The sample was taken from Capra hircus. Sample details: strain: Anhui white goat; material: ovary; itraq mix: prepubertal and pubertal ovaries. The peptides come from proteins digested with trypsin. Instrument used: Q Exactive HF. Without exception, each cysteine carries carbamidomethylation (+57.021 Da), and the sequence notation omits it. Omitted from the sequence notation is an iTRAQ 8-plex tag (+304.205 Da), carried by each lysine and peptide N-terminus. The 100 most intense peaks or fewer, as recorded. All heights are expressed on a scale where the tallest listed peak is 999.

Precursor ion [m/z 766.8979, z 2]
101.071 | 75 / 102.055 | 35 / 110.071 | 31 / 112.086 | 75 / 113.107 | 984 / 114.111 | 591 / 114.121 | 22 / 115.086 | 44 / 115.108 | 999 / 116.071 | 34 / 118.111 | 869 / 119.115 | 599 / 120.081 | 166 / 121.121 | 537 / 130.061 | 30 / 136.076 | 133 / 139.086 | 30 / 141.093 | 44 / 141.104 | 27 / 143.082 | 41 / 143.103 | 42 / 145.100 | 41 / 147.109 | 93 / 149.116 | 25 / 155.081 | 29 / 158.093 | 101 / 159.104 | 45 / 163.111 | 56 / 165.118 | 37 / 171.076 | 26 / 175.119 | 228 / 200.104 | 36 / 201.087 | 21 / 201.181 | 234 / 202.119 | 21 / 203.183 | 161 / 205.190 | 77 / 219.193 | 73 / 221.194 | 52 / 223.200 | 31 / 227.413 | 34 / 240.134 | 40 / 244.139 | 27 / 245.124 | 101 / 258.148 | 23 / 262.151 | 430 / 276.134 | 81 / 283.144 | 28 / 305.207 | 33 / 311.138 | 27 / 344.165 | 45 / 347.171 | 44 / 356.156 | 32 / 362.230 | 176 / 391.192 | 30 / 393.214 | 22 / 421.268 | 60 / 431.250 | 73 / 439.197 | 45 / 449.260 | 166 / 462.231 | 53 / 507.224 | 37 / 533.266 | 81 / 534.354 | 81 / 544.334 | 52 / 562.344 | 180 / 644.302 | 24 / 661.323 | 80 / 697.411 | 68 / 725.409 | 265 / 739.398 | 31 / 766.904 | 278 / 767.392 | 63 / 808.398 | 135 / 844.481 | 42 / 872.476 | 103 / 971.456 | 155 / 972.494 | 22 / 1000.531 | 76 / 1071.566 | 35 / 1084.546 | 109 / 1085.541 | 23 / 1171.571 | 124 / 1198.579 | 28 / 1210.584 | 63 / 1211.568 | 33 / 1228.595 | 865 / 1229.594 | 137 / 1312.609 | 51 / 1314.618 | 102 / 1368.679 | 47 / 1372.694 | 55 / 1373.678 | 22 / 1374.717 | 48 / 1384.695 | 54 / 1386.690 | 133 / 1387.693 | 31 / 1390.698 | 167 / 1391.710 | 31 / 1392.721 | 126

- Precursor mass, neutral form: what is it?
  Taking the proton mass 1.00728 off the m/z and then multiplying by 2 gives 1531.781 Da.

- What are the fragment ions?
  imm. Q at 101.07, imm. E at 102.06, imm. R-NH3 at 112.09, tag reporter at 113.11, tag reporter at 114.11, tag reporter at 114.12, int. AA-CO at 115.09, tag reporter at 115.11, tag reporter at 118.11, tag reporter at 119.12, tag reporter at 121.12, imm. Y at 136.08, int. AA at 143.08, y1-NH3 at 158.09, y1 at 175.12, int. QA at 200.10, int. AE at 201.09, y2-H2O at 244.14, y2-NH3 at 245.12, y2 at 262.15, int. FQ at 276.13, int. YF-CO at 283.14, int. YF at 311.14, int. FQA at 347.17, b1 at 362.23, y3 at 391.19, a2 at 421.27, b2-H2O at 431.25, int. YFQ at 439.20, b2 at 449.26, y4 at 462.23, y5 at 533.27, a3 at 534.35, b3-H2O at 544.33, b3 at 562.34, y6-NH3 at 644.30, y6 at 661.32, b4 at 725.41, prec(2+) at 766.90, y7 at 808.40, a5 at 844.48, b5 at 872.48, y8 at 971.46, b6 at 1000.53, b7 at 1071.57, y9 at 1084.55, y9 isotope at 1085.54, y10 at 1171.57

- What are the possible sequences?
  * GSLYFQAAESR	99%

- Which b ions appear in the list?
  b1, b2, b3, b4, b5, b6 and b7.